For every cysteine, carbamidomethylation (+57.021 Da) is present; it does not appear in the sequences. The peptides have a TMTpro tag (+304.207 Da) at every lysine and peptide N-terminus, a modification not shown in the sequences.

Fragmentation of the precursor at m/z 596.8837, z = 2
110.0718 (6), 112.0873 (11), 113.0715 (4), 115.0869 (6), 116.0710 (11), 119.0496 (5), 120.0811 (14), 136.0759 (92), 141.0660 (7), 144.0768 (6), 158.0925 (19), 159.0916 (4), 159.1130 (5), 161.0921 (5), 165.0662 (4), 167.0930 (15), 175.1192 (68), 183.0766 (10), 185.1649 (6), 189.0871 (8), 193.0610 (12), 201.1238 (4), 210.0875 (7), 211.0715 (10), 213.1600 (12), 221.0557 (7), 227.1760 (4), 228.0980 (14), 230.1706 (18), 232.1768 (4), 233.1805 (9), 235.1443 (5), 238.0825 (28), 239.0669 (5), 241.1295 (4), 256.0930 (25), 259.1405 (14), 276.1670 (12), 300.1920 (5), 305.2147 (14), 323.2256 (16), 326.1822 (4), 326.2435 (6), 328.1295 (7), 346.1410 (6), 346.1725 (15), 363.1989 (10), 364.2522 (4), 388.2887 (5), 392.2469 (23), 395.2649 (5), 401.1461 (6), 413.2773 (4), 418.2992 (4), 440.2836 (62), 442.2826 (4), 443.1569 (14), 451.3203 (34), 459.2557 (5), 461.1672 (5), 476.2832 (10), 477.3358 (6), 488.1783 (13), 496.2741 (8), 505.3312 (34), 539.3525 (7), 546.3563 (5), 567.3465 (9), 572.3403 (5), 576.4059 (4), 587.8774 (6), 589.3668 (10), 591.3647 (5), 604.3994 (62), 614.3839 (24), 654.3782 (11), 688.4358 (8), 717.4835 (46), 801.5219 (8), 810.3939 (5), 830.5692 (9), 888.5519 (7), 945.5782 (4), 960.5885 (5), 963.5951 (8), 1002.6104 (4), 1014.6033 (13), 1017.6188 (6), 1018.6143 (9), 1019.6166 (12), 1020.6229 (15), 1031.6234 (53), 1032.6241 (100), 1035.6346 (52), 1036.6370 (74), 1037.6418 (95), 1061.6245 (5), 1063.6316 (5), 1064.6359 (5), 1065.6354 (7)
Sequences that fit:
#1 SIVLLSTR 0.99
PTMs: only the fixed ones
Formula: C47[13C]7H98N12[15N]2O15
Theoretical neutral mass: 1191.7512 Da
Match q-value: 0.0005
From protein: Cell surface hyaluronidase CEMIP2 (CEMIP2, Q9UHN6)
Protein positions: 1285-1292
Species: Homo sapiens
Residues the ladder does not order: none
Peaks accounted for: 175.1192 = y(1) | 604.3994 = b(3) | 717.4835 = b(4) | 505.3312 = b(2) | 392.2469 = b(1) | 158.0925 = y(1)-NH3 | 346.1725 = y(3)-NH3 | 305.2147 = cleaved tag | 259.1405 = y(2)-NH3 | 276.1670 = y(2) | 112.0873 = imm. R-NH3 | 589.3668 = y(5) | 363.1989 = y(3) | 476.2832 = y(4) | 830.5692 = b(5) | 801.5219 = y(7) | 688.4358 = y(6) | 326.2435 = int IVL | 477.3358 = a(2) | 587.8774 = prec-H2O^2 | 572.3403 = y(5)-NH3 | 459.2557 = y(4)-NH3 | 413.2773 = int VLLS | 364.2522 = a(1) | 576.4059 = a(3)

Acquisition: The sample was sourced from Homo sapiens. Sample conditions: strain: HEK293; material: cells; fraction: 18. Enzymatic digestion was performed using trypsin. How were the spectra acquired? On Q Exactive, using HCD.